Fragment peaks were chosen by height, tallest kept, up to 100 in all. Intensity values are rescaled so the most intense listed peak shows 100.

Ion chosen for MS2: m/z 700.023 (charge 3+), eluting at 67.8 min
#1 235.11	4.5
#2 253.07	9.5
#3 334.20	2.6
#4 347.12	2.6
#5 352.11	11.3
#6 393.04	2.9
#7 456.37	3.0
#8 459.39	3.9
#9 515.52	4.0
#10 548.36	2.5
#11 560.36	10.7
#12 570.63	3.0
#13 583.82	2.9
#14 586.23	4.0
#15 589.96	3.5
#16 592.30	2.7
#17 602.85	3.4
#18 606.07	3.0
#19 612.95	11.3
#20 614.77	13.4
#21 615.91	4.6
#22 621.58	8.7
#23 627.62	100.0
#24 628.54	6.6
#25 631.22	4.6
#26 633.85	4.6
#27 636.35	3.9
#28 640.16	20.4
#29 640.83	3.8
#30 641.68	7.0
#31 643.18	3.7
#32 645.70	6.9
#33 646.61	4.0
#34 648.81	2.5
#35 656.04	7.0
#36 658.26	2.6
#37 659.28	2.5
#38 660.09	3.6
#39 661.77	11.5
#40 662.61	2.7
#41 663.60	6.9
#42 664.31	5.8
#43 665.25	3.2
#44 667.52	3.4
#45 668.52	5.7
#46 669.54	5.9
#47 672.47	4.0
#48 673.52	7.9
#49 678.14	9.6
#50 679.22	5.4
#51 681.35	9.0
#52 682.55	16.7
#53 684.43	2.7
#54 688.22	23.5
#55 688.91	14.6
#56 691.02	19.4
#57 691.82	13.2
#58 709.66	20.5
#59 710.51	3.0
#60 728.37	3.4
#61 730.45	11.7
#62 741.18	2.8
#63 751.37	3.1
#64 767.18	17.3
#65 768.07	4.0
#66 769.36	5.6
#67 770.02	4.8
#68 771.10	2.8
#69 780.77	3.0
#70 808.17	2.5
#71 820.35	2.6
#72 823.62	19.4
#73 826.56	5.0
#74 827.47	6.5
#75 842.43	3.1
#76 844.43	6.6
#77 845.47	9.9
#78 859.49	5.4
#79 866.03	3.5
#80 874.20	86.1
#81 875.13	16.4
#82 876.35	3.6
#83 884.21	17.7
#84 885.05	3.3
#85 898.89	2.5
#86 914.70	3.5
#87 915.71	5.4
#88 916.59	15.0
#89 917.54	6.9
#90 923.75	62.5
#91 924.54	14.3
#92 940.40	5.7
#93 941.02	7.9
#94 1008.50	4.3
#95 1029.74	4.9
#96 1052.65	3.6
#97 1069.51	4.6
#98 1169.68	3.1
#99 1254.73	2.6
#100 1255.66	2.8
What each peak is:
235.11,b2-H2O
253.07,b2
352.11,b3
627.62,y11^2+
640.16,b12-H2O^2+ or b12-NH3^2+
661.77,y17^3+
673.52,y5
681.35,b6
709.66,y12^2+
767.18,y13^2+
823.62,y14^2+
844.43,b7
859.49,y7
874.20,y15^2+
916.59,y8
917.54,y8 M+1
923.75,y16^2+
1069.51,b9
1254.73,y11
Proposed peptides:
1. DHVTLDYPQLGGEQELKR	99%
Modified residues: none
Backbone bonds with an ion: 11 of 17
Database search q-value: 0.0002
From protein: cysteine desulfurase (NWMN_1524, A0A0H3KD37)
Position in protein: 215-232
Protein's organism: Staphylococcus aureus
Stretches of unproven order: P8-Q9, G12-E13, Q14-R18

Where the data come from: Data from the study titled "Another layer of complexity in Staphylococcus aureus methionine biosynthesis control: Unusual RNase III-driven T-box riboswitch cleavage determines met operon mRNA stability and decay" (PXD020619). Sample organism: Staphylococcus aureus subsp. aureus str. Newman. Recorded for this sample: strain: Newman; material: cells; medium: chemically defined medium without methionine; treatment: methionine addition after methionine deprivation; dose: 10 mM methionine; time: 60 min after methionine addition; method: Orbitrap Elite, label-free. The protein sample was treated with trypsin for digestion. Which fragmentation method? CID. Fragments were measured at unit resolution, so match them within 0.5 m/z.